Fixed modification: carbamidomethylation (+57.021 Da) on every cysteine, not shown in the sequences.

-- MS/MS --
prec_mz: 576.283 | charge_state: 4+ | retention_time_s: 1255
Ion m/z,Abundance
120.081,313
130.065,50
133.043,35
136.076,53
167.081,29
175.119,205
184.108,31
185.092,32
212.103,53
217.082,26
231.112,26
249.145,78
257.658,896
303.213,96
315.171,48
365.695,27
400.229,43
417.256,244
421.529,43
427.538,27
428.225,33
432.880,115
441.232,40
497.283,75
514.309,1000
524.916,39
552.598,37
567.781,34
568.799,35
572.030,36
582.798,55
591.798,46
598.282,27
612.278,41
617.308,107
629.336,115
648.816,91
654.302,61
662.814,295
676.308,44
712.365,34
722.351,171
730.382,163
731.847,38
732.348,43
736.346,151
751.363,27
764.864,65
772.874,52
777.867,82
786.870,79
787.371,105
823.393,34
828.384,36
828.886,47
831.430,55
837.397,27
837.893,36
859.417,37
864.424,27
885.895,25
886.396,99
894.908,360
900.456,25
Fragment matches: 175.119 -> y1 +R | 303.213 -> y2 +K | 417.256 -> y3 +N | 514.309 -> y4 +P | 257.658 -> y4^2 | 629.336 -> y5 +D | 315.171 -> y5^2 | 730.382 -> y6 +T | 365.695 -> y6^2 | 831.430 -> y7 +T | 212.103 -> b2 +NP | 612.278 -> b5 +DRE | 441.232 -> b7^2 +LR | 582.798 -> b9^2 +PW | 662.814 -> b10^2 +C | 736.346 -> b11^2 +F | 786.870 -> b12^2 +T | 524.916 -> b12^3 | 837.397 -> b13^2 +T | 894.908 -> b14^2 +D | 400.229 -> y3-17 | 497.283 -> y4-17 | 249.145 -> y4-17^2 | 864.424 -> b7-17 | 654.302 -> b10-17^2 | 777.867 -> b12-18^2 | 828.384 -> b13-18^2 | 828.886 -> b13-17^2 | 885.895 -> b14-18^2 | 886.396 -> b14-17^2 | 184.108 -> a2 | 572.030 -> parent-17^4 | 217.082 -> internal-TD | 120.081 -> imm F | 133.043 -> imm C(cam) | 787.371 -> b12^2 13C | 837.893 -> b13^2 13C
Candidate: NPDRELRPWCFTTDPNKR, secure
Chemical formula: C99H152N32O30S | Matched intensity: 79% | Backbone bonds with an ion: 12 of 17 | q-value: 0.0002 | Organism: Homo sapiens | Observed mass: 2301.103 Da | Stretches of unproven order: N1-P2, D3-E5, L6-R7, P8-W9

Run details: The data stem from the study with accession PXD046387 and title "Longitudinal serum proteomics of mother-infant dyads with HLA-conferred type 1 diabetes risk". Source organism: Homo sapiens. Sample conditions: material: serum; clinical group: HLA-conferred type 1 diabetes risk; time: time of delivery. Enzyme used for proteolysis: trypsin. For these measurements the instrument was Q Exactive HF and fragmentation was done by HCD.